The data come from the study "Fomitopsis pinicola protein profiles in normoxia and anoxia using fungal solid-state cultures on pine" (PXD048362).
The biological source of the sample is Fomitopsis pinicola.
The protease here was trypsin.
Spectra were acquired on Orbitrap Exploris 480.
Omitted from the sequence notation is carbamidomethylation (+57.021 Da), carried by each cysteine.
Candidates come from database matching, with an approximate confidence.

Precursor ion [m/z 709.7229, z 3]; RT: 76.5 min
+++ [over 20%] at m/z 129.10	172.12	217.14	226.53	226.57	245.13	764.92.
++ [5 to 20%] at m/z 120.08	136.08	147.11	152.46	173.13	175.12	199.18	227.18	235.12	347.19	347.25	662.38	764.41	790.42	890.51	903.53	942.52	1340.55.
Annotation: 147.11 y1+, 347.19 y3+, 662.38 y6+, 790.42 y7+, 903.53 y8+, 764.41 y13++, 245.13 b2+, 129.10 y1-H2O+, 217.14 a2+, 136.08 imm(Y)
Suggested sequence: MILLEPHNYIIQTTLAEK
Conf.: 0.90
Close rivals: nothing close
Modified residues: none
Molecular formula: C97H159N23O28S
Theoretical neutral mass: 2126.1446 Da
Intensity explained: 45%
Backbone bonds with an ion: 7 of 17
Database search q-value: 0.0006